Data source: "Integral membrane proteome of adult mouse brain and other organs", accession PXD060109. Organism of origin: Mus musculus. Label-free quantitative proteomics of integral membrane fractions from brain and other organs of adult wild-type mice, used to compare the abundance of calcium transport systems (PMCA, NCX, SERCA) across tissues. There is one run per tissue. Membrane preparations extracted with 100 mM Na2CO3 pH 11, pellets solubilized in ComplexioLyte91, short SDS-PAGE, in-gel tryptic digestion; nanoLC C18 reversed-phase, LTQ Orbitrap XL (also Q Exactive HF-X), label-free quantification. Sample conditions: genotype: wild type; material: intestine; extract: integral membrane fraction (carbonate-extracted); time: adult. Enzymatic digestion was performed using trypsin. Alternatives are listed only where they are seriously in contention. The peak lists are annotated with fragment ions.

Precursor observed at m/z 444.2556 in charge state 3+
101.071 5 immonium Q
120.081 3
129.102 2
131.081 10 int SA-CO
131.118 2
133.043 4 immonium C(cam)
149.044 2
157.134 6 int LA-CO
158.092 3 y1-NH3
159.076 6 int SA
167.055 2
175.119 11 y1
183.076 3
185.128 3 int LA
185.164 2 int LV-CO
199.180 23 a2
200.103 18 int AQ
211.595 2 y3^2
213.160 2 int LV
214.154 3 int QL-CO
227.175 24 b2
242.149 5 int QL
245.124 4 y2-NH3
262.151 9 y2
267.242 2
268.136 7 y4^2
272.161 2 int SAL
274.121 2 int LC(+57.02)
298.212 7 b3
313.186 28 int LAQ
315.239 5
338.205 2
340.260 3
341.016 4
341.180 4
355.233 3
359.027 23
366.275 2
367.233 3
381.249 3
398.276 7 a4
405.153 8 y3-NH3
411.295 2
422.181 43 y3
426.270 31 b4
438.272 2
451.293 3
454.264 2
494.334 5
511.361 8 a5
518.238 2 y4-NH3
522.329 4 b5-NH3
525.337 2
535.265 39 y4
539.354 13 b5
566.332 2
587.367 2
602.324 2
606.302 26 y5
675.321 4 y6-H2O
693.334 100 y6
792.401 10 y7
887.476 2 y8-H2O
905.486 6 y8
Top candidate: LLAQLVSALC(+57.02)SR [very high]
Modified residues: carbamidomethylation on C10; Chemical formula: C57H103N17O17S; Theoretical neutral mass: 1329.7439 Da; Intensity explained: 84%; Neutral mass: 1329.745 Da; Order taken from the database: none